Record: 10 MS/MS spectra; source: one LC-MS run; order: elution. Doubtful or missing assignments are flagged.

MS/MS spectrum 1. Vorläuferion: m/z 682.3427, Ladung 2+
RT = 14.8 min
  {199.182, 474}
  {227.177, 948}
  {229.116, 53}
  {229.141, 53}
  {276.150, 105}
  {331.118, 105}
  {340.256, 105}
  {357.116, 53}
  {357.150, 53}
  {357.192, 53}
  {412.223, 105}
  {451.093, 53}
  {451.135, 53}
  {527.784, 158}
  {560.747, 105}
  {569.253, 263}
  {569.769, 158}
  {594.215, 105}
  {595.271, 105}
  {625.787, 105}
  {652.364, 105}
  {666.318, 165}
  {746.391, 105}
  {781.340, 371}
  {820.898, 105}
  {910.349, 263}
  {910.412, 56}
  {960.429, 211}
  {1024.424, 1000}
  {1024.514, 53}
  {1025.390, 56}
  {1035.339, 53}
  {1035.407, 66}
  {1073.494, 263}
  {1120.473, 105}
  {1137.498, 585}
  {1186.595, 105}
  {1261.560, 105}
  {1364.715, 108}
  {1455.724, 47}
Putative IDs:
1) LLLNEDAM(ox)ATEK (confidence 0.90)
Peak annotations:
199.182  a_2
227.177  b_2
340.256  b_3
560.747  y_10-NH3(2+)
569.253  y_10(2+)
595.271  y_5
666.318  y_6
781.340  y_7
960.429  y_9-CH4SO
1024.424  y_9
1120.473  y_10-NH3
1137.498  y_10
1186.595  y_11-CH4SO

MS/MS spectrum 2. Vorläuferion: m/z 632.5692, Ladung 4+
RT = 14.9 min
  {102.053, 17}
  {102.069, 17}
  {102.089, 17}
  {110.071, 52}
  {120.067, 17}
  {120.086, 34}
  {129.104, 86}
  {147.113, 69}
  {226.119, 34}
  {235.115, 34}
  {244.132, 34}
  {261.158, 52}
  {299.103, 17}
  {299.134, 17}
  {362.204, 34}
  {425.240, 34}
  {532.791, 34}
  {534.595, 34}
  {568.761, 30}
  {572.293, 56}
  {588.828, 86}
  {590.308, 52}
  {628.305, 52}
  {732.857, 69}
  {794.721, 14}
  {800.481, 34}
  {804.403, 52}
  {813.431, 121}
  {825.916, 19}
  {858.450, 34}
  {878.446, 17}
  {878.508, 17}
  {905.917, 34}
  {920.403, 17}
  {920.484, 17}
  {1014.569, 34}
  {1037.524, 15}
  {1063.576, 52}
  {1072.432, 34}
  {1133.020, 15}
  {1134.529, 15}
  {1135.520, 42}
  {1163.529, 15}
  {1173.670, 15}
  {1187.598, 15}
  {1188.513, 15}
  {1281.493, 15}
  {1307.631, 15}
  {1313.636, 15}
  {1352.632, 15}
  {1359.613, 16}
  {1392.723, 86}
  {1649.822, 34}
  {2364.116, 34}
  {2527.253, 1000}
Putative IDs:
1) SRVDQLNLHLTDEQC(cam)KEVTNK (confidence 0.99)
Peak annotations:
110.071  immonium H
129.104  y_1-H2O
147.113  y_1
244.132  y_2-NH3
261.158  y_2
362.204  y_3
534.595  y_13(3+)
572.293  y_14(3+)
588.828  b_10(2+)
590.308  y_5
628.305  precursor-NH3(4+)
732.857  y_12(2+)
813.431  b_7
878.446  y_7
1063.576  b_9
1135.520  y_9
1392.723  b_12
1649.822  b_14
2364.116  b_20-NH3
2527.253  precursor

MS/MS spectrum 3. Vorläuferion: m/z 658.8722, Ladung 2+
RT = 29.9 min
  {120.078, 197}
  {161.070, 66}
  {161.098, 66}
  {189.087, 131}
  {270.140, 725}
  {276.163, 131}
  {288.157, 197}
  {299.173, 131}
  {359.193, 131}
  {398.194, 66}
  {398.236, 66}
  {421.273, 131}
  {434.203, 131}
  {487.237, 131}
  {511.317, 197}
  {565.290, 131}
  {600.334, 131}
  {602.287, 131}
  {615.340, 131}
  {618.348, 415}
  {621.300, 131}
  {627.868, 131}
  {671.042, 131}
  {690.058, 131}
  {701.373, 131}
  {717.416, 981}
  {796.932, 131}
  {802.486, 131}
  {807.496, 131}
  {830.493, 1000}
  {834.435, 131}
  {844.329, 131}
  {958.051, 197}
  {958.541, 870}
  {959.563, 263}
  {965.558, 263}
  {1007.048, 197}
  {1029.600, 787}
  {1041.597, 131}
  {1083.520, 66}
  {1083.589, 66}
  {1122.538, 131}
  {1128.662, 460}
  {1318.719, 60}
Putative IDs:
1) STVAQLVQTLEK (confidence 0.99)
Peak annotations:
189.087  b_2
270.140  b_3-H2O
288.157  b_3
299.173  int. VAQ
359.193  b_4
600.334  b_6
618.348  y_5
717.416  y_6
830.493  y_7
958.541  y_8
1029.600  y_9
1041.597  b_10
1128.662  y_10

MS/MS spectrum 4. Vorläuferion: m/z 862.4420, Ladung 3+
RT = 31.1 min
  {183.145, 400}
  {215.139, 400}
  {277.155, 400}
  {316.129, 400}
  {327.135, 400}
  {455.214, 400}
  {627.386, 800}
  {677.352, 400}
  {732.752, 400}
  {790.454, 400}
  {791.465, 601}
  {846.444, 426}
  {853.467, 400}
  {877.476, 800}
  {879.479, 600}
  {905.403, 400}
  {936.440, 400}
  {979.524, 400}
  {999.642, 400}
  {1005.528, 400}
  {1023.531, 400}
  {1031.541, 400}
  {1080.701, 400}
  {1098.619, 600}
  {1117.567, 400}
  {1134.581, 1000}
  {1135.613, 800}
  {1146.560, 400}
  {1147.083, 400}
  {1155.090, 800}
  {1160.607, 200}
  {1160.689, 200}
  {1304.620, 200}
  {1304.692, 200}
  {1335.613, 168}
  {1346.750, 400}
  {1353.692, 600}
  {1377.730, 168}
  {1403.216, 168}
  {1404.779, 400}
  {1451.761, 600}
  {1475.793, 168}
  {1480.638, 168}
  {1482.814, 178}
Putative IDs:
1) LYTEEAFQKELVEQSYPEILR (confidence 0.90)
Peak annotations:
277.155  b_2
627.386  y_5
790.454  y_6
877.476  y_7
1005.528  y_8
1031.541  y_17-NH3(2+)
1117.567  y_9-NH3
1134.581  y_9
1146.560  y_19-NH3(2+)
1155.090  y_19(2+)
1346.750  y_11
1451.761  b_12
1475.793  y_12

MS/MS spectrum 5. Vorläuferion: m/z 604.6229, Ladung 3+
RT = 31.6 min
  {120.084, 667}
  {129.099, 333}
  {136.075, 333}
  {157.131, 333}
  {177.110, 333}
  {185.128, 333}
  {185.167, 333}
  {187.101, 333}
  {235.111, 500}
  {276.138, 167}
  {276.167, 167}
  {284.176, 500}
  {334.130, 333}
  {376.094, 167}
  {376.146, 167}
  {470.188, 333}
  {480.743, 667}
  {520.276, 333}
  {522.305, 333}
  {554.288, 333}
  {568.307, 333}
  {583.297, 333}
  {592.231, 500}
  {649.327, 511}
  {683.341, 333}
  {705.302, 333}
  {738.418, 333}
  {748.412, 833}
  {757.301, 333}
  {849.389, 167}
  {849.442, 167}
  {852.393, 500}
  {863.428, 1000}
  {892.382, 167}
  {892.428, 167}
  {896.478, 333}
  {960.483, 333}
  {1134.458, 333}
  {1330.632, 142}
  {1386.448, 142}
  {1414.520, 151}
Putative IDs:
1) ELEDFAFPDVEVVM(ox)R (confidence 0.90)
Peak annotations:
120.084  immonium F
480.743  y_8(2+)
554.288  y_9(2+)
649.327  y_5
705.302  b_6
748.412  y_6
852.393  b_7
863.428  y_7
896.478  y_8-CH4SO
960.483  y_8

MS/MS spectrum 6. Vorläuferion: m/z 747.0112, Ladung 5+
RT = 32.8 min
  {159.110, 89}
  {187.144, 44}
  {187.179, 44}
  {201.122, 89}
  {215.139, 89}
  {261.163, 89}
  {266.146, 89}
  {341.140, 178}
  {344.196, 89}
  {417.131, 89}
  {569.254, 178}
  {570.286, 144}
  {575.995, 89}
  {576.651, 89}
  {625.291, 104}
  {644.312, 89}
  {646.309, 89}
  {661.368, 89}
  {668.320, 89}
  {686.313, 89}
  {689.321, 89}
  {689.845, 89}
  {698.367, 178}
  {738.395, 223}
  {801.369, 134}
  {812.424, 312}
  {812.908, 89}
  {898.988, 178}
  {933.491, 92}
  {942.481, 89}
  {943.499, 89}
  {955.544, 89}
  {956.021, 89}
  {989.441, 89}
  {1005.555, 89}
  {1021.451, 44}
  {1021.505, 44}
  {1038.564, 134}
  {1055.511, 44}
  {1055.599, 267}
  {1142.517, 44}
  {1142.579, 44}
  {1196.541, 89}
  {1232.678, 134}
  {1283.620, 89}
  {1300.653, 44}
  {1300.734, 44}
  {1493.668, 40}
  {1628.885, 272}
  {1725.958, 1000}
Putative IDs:
1) IVDGLNKSDLPENVEVVIAPPAPYLALAVSENKQK (confidence 0.60)
Peak annotations:
569.254  int. PENVE
575.995  y_16(3+)
689.845  b_13-NH3(2+)
698.367  b_13(2+)
812.424  b_15(2+)
898.988  y_17(2+)
942.481  b_9
955.544  y_18(2+)
1038.564  b_10-NH3
1628.885  y_15
1725.958  y_16

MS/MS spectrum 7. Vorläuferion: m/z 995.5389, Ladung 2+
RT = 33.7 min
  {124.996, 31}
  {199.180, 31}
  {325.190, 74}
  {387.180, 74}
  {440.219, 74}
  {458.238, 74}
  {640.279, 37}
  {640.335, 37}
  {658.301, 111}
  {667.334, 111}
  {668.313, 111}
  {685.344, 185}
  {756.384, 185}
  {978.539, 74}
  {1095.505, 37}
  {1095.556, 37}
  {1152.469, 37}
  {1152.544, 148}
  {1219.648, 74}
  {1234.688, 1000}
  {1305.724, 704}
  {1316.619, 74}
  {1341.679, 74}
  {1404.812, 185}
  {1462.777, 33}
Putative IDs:
1) GTDLAQVAPILC(cam)AGITVYK (confidence 0.60)
Peak annotations:
440.219  b_5-H2O
667.334  b_7-H2O
668.313  b_7-NH3
685.344  b_7
756.384  b_8
1234.688  y_11
1305.724  y_12
1404.812  y_13
1462.777  b_15-H2O

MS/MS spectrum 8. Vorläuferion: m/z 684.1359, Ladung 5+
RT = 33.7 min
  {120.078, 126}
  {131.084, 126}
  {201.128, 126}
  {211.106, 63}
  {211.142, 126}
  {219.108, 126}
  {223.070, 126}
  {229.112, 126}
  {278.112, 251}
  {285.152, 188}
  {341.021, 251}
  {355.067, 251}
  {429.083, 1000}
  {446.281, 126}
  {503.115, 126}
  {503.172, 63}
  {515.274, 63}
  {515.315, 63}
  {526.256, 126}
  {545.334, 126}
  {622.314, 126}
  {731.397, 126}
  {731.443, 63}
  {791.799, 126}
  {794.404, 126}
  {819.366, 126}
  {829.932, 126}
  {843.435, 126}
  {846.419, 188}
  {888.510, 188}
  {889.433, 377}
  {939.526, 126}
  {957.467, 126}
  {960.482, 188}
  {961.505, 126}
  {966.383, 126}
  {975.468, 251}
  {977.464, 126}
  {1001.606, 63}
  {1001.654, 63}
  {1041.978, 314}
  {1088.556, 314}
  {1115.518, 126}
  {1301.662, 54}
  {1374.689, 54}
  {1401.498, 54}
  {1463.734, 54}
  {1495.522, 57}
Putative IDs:
1) TVYVEHDIDGTHADTTVVEFVIEDGEVGLTR (confidence 0.90)
Peak annotations:
120.078  immonium F
446.281  y_4
545.334  y_5
731.397  y_7
846.419  y_8
957.467  b_8
975.468  y_9
977.464  b_18(2+)
1041.978  b_19(2+)
1088.556  y_10
1115.518  b_20(2+)
1463.734  y_13

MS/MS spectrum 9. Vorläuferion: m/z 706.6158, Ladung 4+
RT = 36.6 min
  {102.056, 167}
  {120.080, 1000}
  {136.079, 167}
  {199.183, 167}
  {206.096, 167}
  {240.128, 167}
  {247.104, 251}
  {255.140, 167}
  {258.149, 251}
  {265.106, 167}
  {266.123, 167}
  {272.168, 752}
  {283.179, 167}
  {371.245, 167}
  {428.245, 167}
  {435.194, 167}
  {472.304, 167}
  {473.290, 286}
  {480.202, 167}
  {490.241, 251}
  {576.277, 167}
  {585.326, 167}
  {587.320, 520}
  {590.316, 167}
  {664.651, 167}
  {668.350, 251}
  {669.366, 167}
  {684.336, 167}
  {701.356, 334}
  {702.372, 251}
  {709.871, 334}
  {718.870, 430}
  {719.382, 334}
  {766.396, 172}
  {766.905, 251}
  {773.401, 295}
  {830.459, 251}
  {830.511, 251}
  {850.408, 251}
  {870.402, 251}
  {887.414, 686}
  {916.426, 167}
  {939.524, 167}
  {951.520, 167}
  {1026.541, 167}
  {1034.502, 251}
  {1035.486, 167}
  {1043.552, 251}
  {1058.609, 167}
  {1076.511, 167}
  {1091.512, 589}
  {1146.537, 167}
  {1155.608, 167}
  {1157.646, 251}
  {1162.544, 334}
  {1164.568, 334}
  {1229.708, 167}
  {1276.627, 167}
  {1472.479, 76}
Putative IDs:
1) YTQSGGVRPFGIATLIAGFDANDTVPR (confidence 0.90)
Peak annotations:
120.080  immonium F
136.079  immonium Y
247.104  b_2-H2O
255.140  y_2-NH3
272.168  y_2
371.245  y_3
480.202  b_4
587.320  y_5
684.336  y_6-NH3
701.356  y_6
702.372  precursor-NH3(4+)
709.871  b_14-NH3(2+)
766.396  b_15-NH3(2+)
870.402  y_8-NH3
887.414  y_8
1026.541  b_20(2+)
1034.502  y_9
1076.511  b_10-NH3
1091.512  y_10
1162.544  y_11
1276.627  b_25(2+)

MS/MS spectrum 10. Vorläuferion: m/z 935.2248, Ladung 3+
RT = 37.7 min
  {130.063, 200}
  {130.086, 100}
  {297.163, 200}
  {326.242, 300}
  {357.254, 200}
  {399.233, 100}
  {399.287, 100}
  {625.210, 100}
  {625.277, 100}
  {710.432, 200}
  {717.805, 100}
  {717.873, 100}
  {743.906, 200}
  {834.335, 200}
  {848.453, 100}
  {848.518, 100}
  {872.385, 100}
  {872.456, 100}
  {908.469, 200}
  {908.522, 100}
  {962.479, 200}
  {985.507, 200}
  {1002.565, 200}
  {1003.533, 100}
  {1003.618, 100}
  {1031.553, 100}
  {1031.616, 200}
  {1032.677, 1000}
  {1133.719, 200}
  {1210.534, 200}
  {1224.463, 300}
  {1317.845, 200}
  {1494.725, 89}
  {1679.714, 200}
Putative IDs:
1) VIIAGAGGAAHLPGMVAALTPLPVIGVPIK (confidence 0.60)
Peak annotations:
130.086  y_1-NH3
326.242  b_3
357.254  y_3
710.432  b_9
743.906  b_17(2+)
1031.616  b_12
1032.677  y_10
1133.719  y_11
1317.845  y_13

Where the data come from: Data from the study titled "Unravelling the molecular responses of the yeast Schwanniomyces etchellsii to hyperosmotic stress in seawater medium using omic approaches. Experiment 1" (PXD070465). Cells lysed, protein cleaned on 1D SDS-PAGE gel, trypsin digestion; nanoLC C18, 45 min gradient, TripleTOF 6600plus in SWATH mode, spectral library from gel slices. Sample conditions: organism: Schwanniomyces etchellsii; strain: CECT 11406; material: yeast cells. Enzymatic digestion was performed using trypsin. Tandem mass spectra were obtained on TripleTOF 6600+.